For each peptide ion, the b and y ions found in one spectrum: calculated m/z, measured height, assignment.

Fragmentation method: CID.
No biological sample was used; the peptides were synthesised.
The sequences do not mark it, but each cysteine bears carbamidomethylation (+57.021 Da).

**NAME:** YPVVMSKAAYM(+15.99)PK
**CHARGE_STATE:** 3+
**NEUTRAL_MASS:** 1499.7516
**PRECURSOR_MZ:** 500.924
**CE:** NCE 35
m/e I(rel) annotation
147.113 0.02 y1
196.104 0.01 y3^2
244.166 0.02 y2
261.123 0.12 b2
313.154 0.02 y5^2
348.673 0.07 y6^2
360.192 0.06 b3
391.201 0.02 y3
403.217 0.03 b7^2
412.720 0.02 y7^2
438.736 0.05 b8^2
456.236 0.08 y8^2
459.260 0.05 b4
474.255 0.05 b9^2
521.757 0.18 y9^2
554.264 0.09 y4
571.291 0.36 y10^2
590.301 0.03 b5
620.825 0.71 y11^2
625.301 0.12 y5
629.304 0.02 b11^2
669.351 1.00 y12^2
677.333 0.02 b6
696.339 0.10 y6
805.428 0.06 b7
824.433 0.01 y7
876.465 0.01 b8
911.466 0.01 y8
947.502 0.01 b9
1042.506 0.01 y9
1141.574 0.01 y10
1257.601 0.01 b11

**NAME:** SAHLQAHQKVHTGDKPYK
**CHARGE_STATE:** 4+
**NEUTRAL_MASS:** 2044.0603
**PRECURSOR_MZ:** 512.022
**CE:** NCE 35
m/e I(rel) annotation
147.113 0.01 y1
159.076 0.01 b2
204.118 0.01 y3^2
217.455 0.01 y5^3
236.462 0.01 y6^3
249.130 0.01 b7^3
268.166 0.01 y4^2
296.135 0.03 b3
304.661 0.01 b6^2
310.176 0.01 y2
315.831 0.01 y8^3
348.854 0.01 y9^3
373.191 0.02 b7^2
404.714 0.06 y7^2
407.229 0.02 y3
409.219 0.02 b4
413.223 0.04 b11^3
434.238 0.01 y11^3
437.220 0.02 b8^2
446.906 0.05 b12^3
465.913 0.01 b13^3
479.925 0.07 y12^3
501.267 0.03 b9^2
503.604 1.00 y13^3
504.255 0.09 b14^3
522.777 0.01 y9^2
535.324 0.04 y4
537.278 0.01 b5
546.290 0.02 y14^3
546.953 0.01 b15^3
550.802 0.01 b10^2
579.304 0.01 b16^3
583.985 0.14 y15^3
586.825 0.05 y10^2
608.315 0.02 b6
619.331 0.08 b11^2
629.671 0.19 y16^3
633.659 0.15 b17^3
650.854 0.02 y11^2
653.350 0.01 y17^3
669.855 0.01 b12^2
698.366 0.01 b13^2
707.372 0.02 y6
719.383 0.01 y12^2
745.374 0.02 b7
808.420 0.02 y7
819.927 0.01 b15^2
873.433 0.01 b8
945.479 0.01 y8
1001.528 0.01 b9
1044.547 0.01 y9
1100.596 0.01 b10
1237.655 0.01 b11

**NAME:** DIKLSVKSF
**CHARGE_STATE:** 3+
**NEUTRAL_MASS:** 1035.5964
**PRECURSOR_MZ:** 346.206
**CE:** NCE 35
m/e I(rel) annotation
166.086 0.12 y1
191.110 0.01 y3^2
229.118 0.16 b2
235.652 0.02 b4^2
240.644 0.05 y4^2
253.118 0.02 y2
279.168 0.11 b5^2
284.160 0.09 y5^2
328.703 0.15 b6^2
340.703 1.00 y6^2
357.213 0.03 b3
381.213 0.19 y3
392.750 0.02 b7^2
404.750 0.83 y7^2
436.266 0.08 b8^2
461.292 0.06 y8^2
470.297 0.07 b4
480.282 0.19 y4
557.329 0.05 b5
567.314 0.07 y5
656.398 0.01 b6
680.398 0.01 y6
784.493 0.01 b7

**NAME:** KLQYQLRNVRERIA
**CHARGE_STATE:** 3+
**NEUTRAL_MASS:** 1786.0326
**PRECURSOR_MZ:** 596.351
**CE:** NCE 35
m/e I(rel) annotation
203.139 0.02 y2
242.186 0.23 b2
267.158 0.01 b4^2
322.696 0.04 y5^2
331.187 0.02 b5^2
359.240 0.33 y3
370.245 0.06 b3
372.230 0.09 y6^2
429.251 0.15 y7^2
488.283 0.21 y4
507.302 0.05 y8^2
533.308 0.04 b4
563.844 0.26 y9^2
572.335 0.01 b9^2
627.873 0.11 y10^2
650.386 0.20 b10^2
661.367 0.04 b5
709.405 0.37 y11^2
714.907 0.49 b11^2
743.452 0.51 y6
773.434 1.00 y12^2
774.451 0.19 b6
792.958 0.17 b12^2
829.976 0.97 y13^2
849.500 0.12 b13^2
857.495 0.03 y7
930.552 0.11 b7
1044.595 0.04 b8
1143.663 0.01 b9
1299.764 0.01 b10

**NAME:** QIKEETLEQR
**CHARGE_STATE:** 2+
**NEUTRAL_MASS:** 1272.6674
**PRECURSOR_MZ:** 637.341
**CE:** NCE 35
m/e I(rel) annotation
242.150 0.11 b2
303.178 0.43 y2
365.193 0.01 b6^2
370.245 0.06 b3
388.201 0.01 y6^2
421.735 0.02 b7^2
432.220 0.37 y3
486.256 0.03 b8^2
499.287 0.03 b4
516.770 0.89 y8^2
545.304 0.29 y4
573.312 0.40 y9^2
646.352 0.45 y5
729.378 0.02 b6
775.394 0.65 y6
842.462 0.04 b7
904.437 1.00 y7
971.504 0.16 b8
1032.532 0.61 y8
1099.563 0.74 b9
1145.616 0.05 y9

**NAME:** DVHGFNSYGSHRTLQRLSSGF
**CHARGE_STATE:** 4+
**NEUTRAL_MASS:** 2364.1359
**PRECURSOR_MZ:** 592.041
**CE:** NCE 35
m/e I(rel) annotation
166.086 0.01 y1
205.095 0.01 b4^2
215.103 0.01 b2
223.108 0.01 y2
310.140 0.01 y3
333.682 0.01 y6^2
352.162 0.04 b3
379.167 0.02 b7^2
388.888 0.01 y10^3
397.172 0.01 y4
401.172 0.01 b11^3
409.183 0.01 b4
434.574 0.03 y11^3
453.206 0.01 b12^3
454.253 0.01 y8^2
460.698 0.01 b8^2
463.585 0.03 y12^3
482.592 0.09 y13^3
486.888 0.01 b13^3
489.209 0.01 b9^2
504.777 0.01 y9^2
510.256 0.01 y5
524.583 0.01 b14^3
556.251 0.02 b5
565.957 0.10 y15^3
601.255 0.01 b11^2
603.971 0.01 y16^3
619.303 0.01 b16^3
651.357 0.06 y11^2
652.994 0.02 y17^3
656.998 0.02 b17^3
666.357 0.05 y6
670.294 0.04 b6
672.001 0.09 y18^3
686.008 0.02 b18^3
694.873 0.12 y12^2
715.019 0.04 b19^3
717.688 0.27 y19^3
723.384 1.00 y13^2
729.829 0.01 b13^2
734.026 0.18 b20^3
750.710 0.01 y20^3
757.326 0.11 b7
786.371 0.01 b14^2
794.416 0.01 y7
804.916 0.20 y14^2
848.432 0.06 y15^2
850.400 0.01 b15^2
905.453 0.02 y16^2
907.500 0.01 y8
920.390 0.01 b8
928.451 0.01 b16^2
977.411 0.01 b9
984.993 0.01 b17^2
1007.498 0.01 y18^2
1008.547 0.01 y9
1028.509 0.01 b18^2
1064.443 0.01 b10
1201.502 0.01 b11

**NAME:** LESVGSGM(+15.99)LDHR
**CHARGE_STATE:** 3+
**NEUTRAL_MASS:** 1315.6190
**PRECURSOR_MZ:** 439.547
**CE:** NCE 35
m/e I(rel) annotation
156.593 0.01 y2^2
175.119 0.01 y1
243.134 0.29 b2
312.178 0.03 y2
330.166 0.03 b3
344.166 0.01 y5^2
372.677 0.02 y6^2
416.193 0.02 y7^2
429.234 0.01 b4
444.703 0.02 y8^2
486.256 0.01 b5
494.237 0.09 y9^2
537.753 1.00 y10^2
540.289 0.02 y4
571.761 0.01 b11^2
602.275 0.17 y11^2
630.309 0.01 b7
687.324 0.01 y5
744.346 0.01 y6
777.345 0.01 b8
888.399 0.01 y8
890.429 0.01 b9
987.468 0.01 y9
1005.456 0.01 b10

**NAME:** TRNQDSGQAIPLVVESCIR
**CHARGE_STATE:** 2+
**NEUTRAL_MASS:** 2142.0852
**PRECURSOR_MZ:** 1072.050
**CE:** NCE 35
m/e I(rel) annotation
372.199 0.03 b3
448.234 0.03 y3
500.258 0.06 b4
535.266 0.39 y4
536.263 0.11 b10^2
593.337 0.01 y10^2
615.284 0.98 b5
641.331 0.01 b12^2
664.308 0.06 y5
702.317 0.03 b6
721.395 0.01 y13^2
740.399 0.01 b14^2
759.338 0.03 b7
763.377 0.13 y6
822.425 0.01 y15^2
848.437 0.01 b16^2
862.445 0.08 y7
886.454 0.01 y16^2
887.397 0.06 b8
928.452 0.01 b17^2
943.475 0.02 y17^2
958.434 0.26 b9
975.529 0.03 y8
1021.526 0.06 y18^2
1072.582 0.01 y9
1168.571 0.02 b11
1185.666 0.13 y10
1256.703 0.12 y11
1281.655 0.05 b12
1380.723 0.10 b13
1384.762 0.03 y12
1441.783 0.08 y13
1479.791 0.05 b14
1528.815 1.00 y14
1608.834 0.25 b15
1643.842 0.03 y15
1695.866 0.02 b16
1771.901 0.01 y16
1855.897 0.01 b17
1885.944 0.04 y17
1968.981 0.03 b18

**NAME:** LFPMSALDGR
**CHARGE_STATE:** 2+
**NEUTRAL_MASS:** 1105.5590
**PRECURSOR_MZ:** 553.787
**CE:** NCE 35
m/e I(rel) annotation
175.119 0.01 y1
232.140 0.01 y2
261.160 0.10 b2
266.148 0.01 y5^2
347.167 0.01 y3
358.213 0.01 b3
375.184 0.01 y7^2
423.711 1.00 y8^2
460.251 0.01 y4
489.253 0.01 b4
497.245 0.02 y9^2
531.289 0.02 y5
576.285 0.01 b5
618.321 0.02 y6
647.322 0.01 b6
749.361 0.01 y7
760.406 0.01 b7
846.414 0.39 y8
875.433 0.01 b8
932.455 0.01 b9

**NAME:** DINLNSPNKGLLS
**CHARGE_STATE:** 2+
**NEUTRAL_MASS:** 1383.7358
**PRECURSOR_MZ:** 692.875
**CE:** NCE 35
m/e I(rel) annotation
219.134 0.05 y2
229.118 0.01 b2
316.192 0.01 y6^2
332.218 0.01 y3
343.161 0.03 b3
389.239 0.01 y4
408.235 0.01 y8^2
456.245 0.03 b4
465.256 0.01 y9^2
498.759 0.01 b9^2
517.334 0.02 y5
527.270 0.04 b10^2
570.288 0.06 b5
578.820 0.02 y11^2
583.812 0.47 b11^2
631.377 0.13 y6
635.362 0.02 y12^2
640.354 1.00 b12^2
657.320 0.06 b6
728.430 0.05 y7
754.373 0.01 b7
815.462 0.05 y8
868.416 0.01 b8
929.505 0.06 y9
996.511 0.03 b9
1042.589 0.01 y10
1053.532 0.03 b10
1156.632 0.01 y11
1166.616 0.40 b11
1279.700 0.01 b12

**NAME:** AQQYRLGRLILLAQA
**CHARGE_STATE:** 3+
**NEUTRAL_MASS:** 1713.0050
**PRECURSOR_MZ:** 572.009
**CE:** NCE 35
m/e I(rel) annotation
200.103 0.06 b2
218.114 0.03 y2
289.151 0.03 y3
324.167 0.01 b5^2
328.162 0.01 b3
380.709 0.01 b6^2
402.235 0.03 y4
409.219 0.01 b7^2
449.298 0.01 y8^2
477.808 0.01 y9^2
487.270 0.02 b8^2
491.225 0.01 b4
515.319 0.37 y5
534.350 0.02 y10^2
600.354 0.19 b10^2
612.401 0.01 y11^2
628.403 0.01 y6
647.326 0.01 b5
656.896 0.13 b11^2
693.933 0.01 y12^2
713.438 1.00 b12^2
741.487 0.01 y7
748.957 0.75 b13^2
757.962 0.05 y13^2
760.410 0.01 b6
812.986 0.34 b14^2
817.432 0.01 b7
821.991 0.01 y14^2
897.588 0.01 y8
954.609 0.01 y9
973.533 0.01 b8
1067.693 0.01 y10
1312.785 0.01 b11

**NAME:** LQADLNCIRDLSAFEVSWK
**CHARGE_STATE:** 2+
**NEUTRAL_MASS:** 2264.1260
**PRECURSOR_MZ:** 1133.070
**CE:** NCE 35
m/e I(rel) annotation
333.192 0.03 y2
420.224 0.24 y3
428.214 0.04 b4
519.293 0.26 y4
541.298 0.02 b5
600.296 0.01 b10^2
648.335 0.19 y5
655.341 0.02 b6
656.838 0.06 b11^2
669.346 0.01 y11^2
700.354 0.04 b12^2
735.872 0.01 b13^2
795.404 0.19 y6
809.406 0.05 b14^2
815.372 0.05 b7
862.925 0.12 y14^2
866.441 0.16 y7
873.928 0.21 b15^2
919.467 1.00 y15^2
928.456 0.08 b8
953.473 0.19 y8
966.978 0.11 b17^2
976.980 0.14 y16^2
1012.499 0.23 y17^2
1066.557 0.28 y9
1076.528 0.11 y18^2
1084.557 0.14 b9
1181.584 0.10 y10
1199.584 0.43 b10
1312.668 0.28 b11
1337.685 0.08 y11
1399.700 0.21 b12
1450.769 0.06 y12
1470.737 0.26 b13
1610.800 0.02 y13
1617.805 0.28 b14
1724.842 0.06 y14
1746.848 0.39 b15
1837.927 0.03 y15
1845.916 0.29 b16
1932.948 0.16 b17
1952.953 0.01 y16

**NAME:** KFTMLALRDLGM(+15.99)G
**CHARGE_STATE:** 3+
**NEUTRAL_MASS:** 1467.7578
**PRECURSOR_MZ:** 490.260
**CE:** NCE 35
m/e I(rel) annotation
189.113 0.01 b3^2
223.075 0.07 y2
276.171 0.01 b2
280.096 0.13 y3
311.175 0.02 b5^2
346.694 0.05 b6^2
377.218 0.01 b3
389.200 0.04 y7^2
393.180 0.01 y4
403.236 0.04 b7^2
424.718 0.05 y8^2
481.260 0.11 y9^2
481.286 0.11 b8^2
508.207 0.06 y5
508.259 0.06 b4
538.800 0.04 b9^2
546.781 0.01 y10^2
595.342 0.50 b10^2
597.305 0.01 y11^2
621.343 0.06 b5
623.852 1.00 b11^2
664.308 0.06 y6
670.839 0.04 y12^2
692.380 0.07 b6
697.370 0.31 b12^2
777.392 0.04 y7
805.464 0.05 b7
848.429 0.02 y8
961.514 0.01 y9
961.565 0.01 b8
1076.592 0.01 b9
1092.554 0.01 y10
1189.676 0.01 b10
1246.698 0.01 b11